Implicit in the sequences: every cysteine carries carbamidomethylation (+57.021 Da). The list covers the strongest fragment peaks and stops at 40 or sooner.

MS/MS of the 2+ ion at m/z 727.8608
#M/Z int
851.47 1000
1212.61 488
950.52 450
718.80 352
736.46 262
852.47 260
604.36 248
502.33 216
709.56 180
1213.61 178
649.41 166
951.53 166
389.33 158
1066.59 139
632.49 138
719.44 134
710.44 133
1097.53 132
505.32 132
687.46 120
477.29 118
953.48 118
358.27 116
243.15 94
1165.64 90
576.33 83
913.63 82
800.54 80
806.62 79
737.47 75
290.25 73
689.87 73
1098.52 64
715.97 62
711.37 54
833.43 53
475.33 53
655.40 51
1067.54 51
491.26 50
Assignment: LEDFVDSFLVDR (confidence 99%)
Modifications: none
Calculated monoisotopic mass: 1453.7089 Da
Error: -1.3 ppm
Explained intensity: 82%
Backbone bonds with an ion: 9 of 11
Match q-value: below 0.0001
Precursor neutral mass: 1453.707 Da
Explained peaks:
243.15  b2
290.25  y2
358.27  b3
389.33  y3
477.29  a4
502.33  y4
505.32  b4
576.33  a5
604.36  b5
632.49  y5-NH3
649.41  y5
718.80  precursor-H2O²⁺
736.46  y6
737.47  y6 M+1
833.43  y7-H2O
851.47  y7
852.47  y7 M+1
950.52  y8
951.53  y8 M+1
953.48  b8
1066.59  b9
1067.54  b9 M+1
1097.53  y9
1098.52  y9 M+1
1165.64  b10
1212.61  y10
1213.61  y10 M+1

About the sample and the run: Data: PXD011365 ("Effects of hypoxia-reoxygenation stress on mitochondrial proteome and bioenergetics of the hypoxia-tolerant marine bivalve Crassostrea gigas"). Organism of origin: Magallana gigas. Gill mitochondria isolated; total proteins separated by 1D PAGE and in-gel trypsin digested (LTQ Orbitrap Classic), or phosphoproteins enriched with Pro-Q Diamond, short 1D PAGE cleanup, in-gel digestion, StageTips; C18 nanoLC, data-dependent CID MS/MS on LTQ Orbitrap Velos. The proteins were cleaved with trypsin. Low-resolution MS/MS; allow 0.5 m/z on fragment masses.